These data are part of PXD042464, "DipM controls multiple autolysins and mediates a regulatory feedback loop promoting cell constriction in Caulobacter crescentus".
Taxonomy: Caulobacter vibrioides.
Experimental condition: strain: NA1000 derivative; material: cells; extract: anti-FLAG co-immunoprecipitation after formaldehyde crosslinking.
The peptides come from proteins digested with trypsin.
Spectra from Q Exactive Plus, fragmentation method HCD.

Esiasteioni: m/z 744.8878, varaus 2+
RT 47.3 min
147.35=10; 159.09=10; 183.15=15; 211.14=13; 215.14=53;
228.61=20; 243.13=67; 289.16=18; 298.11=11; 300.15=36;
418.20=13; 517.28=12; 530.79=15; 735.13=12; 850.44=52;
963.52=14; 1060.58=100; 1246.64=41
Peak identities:
183.15 → PL-CO internal
211.14 → PL internal
215.14 → a2+
243.13 → b2+
289.16 → y2+
300.15 → b3+
418.20 → y3+
530.79 → y9++
850.44 → y7+
963.52 → y8+
1060.58 → y9+
1246.64 → y11+
First choice: IEGEPLGYLVENR
Assignment confidence: 0.99
Calculated mass: 1487.7620 Da; Precursor mass error: -0.6 ppm; Backbone bonds with an ion: 7 of 12; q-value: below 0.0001; Residues whose order the peaks leave open: I1-E2, G7-V10, N12-R13